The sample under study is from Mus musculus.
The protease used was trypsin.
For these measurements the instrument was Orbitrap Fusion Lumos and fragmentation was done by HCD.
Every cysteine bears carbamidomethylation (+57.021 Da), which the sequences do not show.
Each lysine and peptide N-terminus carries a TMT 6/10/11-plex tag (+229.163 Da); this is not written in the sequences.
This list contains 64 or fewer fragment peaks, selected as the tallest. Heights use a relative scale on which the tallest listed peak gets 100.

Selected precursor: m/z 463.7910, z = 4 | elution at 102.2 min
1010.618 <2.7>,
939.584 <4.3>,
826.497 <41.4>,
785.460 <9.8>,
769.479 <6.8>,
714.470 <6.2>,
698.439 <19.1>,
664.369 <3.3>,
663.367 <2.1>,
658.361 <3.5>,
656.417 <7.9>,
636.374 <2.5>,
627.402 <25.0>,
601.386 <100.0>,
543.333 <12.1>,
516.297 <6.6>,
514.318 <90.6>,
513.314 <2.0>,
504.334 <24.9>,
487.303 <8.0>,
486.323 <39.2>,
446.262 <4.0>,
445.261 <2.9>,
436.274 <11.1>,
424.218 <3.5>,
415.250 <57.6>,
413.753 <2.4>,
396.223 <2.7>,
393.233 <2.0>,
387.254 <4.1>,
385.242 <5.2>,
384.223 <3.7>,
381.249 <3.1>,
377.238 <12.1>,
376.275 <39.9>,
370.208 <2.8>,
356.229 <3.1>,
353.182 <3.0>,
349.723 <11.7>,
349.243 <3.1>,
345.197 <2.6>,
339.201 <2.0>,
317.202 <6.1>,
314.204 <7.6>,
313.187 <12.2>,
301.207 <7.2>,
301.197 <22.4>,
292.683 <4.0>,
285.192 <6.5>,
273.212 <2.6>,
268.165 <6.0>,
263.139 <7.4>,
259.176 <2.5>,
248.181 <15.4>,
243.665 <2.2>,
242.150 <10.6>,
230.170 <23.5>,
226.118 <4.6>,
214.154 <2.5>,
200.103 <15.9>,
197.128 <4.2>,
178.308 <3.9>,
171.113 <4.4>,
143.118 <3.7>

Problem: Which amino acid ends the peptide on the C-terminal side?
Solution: Lysine, written K.

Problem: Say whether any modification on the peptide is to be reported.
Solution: No reportable modification.

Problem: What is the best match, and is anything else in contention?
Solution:
- ANVIAAGLAQIPQK, 99%

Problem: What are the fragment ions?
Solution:
y(1)+	376.275
y(2)+	504.334
y(3)+	601.386
y(3)++	301.197
y(4)+	714.470
b(1)+	301.207
b(2)+	415.250
b(3)+	514.318
b(4)+	627.402
b(5)+	698.439
b(6)+	769.479
b(7)+	826.497
b(8)+	939.584
b(9)+	1010.618
y(2)-NH3+	487.303
y(3)-NH3++	292.683
a(1)+	273.212
a(2)+	387.254
a(3)+	486.323
internal GL-CO	143.118
internal GL	171.113
internal AQ	200.103
internal QI-CO	214.154
internal PQ	226.118
internal QI	242.150
internal LAQ	313.187
internal QIP	339.201
internal GLAQ	370.208
intact tag	230.170

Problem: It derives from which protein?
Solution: UDP-glucuronosyltransferase (Ugt2b34, Q8K154), residues 324 to 337.

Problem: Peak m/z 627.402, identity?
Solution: You are looking at b(4)+ at m/z 627.402, which corresponds to the first 4 residues (ANVI), charge 1+.

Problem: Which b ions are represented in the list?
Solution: b1, b2, b3, b4, b5, b6, b7, b8 and b9.